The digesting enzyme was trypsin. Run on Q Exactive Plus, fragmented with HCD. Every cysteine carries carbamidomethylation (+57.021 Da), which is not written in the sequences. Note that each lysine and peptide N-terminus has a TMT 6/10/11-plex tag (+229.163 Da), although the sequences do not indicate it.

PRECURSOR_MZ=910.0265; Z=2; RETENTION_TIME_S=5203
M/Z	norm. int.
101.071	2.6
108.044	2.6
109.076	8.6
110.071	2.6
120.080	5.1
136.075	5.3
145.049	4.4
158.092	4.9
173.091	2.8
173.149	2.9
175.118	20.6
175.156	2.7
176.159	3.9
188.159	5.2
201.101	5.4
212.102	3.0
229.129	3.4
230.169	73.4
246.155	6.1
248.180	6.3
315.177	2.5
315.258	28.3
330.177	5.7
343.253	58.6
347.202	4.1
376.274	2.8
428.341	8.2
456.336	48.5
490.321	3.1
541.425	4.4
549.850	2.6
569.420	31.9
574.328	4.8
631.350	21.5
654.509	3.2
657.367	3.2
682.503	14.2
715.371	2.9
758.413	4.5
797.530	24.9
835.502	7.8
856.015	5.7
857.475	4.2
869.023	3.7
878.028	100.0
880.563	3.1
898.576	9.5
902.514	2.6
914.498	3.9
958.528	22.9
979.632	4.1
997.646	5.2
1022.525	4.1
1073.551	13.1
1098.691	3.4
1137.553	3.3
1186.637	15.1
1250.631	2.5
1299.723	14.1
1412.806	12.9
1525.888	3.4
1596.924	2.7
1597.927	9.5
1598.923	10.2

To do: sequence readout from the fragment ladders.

The precursor m/z of 910.0265 at charge 2+ translates to a neutral mass of 1818.038 Da.

y ions, from the C-terminus, starting at water plus a proton (19.018):
y1 175.118: +156.100 = R
y2 246.155: +71.037 = A
y3 347.202: +101.047 = T
y5 574.328: +227.126 = a mass that would fit A + R, or L/I + N, or Q + V
y? 1022.525: +448.197 = an unread stretch
y? 1137.553: +115.028 = D
y? 1250.631: +113.078 = L/I
MH+ - last y ion: 568.41 = an unread stretch

Beginning at a proton (1.007), read the b ions from the N-terminus:
b1 343.253: +342.246 = L/I with the terminal +229.16
b2 456.336: +113.083 = L/I
b3 569.420: +113.084 = L/I
b4 682.503: +113.083 = L/I
b5 797.530: +115.027 = D
b6 898.576: +101.046 = T
b7 997.646: +99.070 = V
b8 1098.691: +101.045 = T

From b 1098.691, y 574.328 and the neutral mass: 147.03 = M(+15.99)

Together the steps give LLLLDTVTM[+15.9949]<227.126>TAR, with each open stretch written as its mass. I and L are not distinguished.

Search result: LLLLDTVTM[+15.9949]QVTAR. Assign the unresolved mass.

- QV: calculated 227.127, observed 227.126
Its calculated mass is 1818.049 Da, and the precursor gives 1818.038.

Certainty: firm, 99%
Peak identities: p-64(2+) 878.028, tag ion 230.169, b1 343.253, b2 456.336, b3 569.420, a1 315.258, b5 797.530, y9-64 958.528, y1 175.118, y11-64 1186.637, b4 682.503, y12-64 1299.723, y10-64 1073.551, y13-64 1412.806, b6 898.576, a2 428.341, y2 246.155, y3-17 330.177, b7 997.646, y1-17 158.092, y5 574.328, y7-64 758.413, a3 541.425, y8-64 857.475, y3 347.202, y9 1022.525, b7-18 979.632, y2-17 229.129, b8 1098.691, y10 1137.553, a4 654.509, y6-64 657.367, b6-18 880.563, int. TA 173.091, imm. Q 101.071, y11 1250.631